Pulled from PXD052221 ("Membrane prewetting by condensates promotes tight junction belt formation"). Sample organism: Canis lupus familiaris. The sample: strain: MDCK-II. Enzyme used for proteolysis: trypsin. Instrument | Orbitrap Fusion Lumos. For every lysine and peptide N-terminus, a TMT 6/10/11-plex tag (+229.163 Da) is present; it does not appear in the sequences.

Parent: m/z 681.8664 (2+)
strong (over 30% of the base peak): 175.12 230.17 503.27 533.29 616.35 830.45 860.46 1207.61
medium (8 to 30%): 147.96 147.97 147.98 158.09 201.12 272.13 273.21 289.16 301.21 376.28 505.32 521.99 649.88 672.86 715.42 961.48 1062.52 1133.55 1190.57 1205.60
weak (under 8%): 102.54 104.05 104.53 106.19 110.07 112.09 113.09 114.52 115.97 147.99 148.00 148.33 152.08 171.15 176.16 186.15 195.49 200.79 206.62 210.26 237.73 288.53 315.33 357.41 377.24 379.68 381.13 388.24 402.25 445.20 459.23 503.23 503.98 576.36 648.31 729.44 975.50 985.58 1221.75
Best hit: ASDLVDMINR (confidence 0.99)
Modifications: only the fixed ones
Precursor error: +0.5 ppm
Matched intensity: 64%
Organism: Canis lupus
Stretches of unproven order: none
Peak assignments:
830.45: b6
533.29: y4
230.17: whole tag
503.27: b3
175.12: y1
616.35: b4
860.46: y7
961.48: b7
272.13: y2-17
1062.52: y9
301.21: b1
715.42: b5
672.86: precursor-18^2+
273.21: a1
289.16: y2
158.09: y1-17
648.31: y5
388.24: b2
402.25: y3
975.50: y8
459.23: int. LVDM
112.09: immonium R-17
104.05: immonium M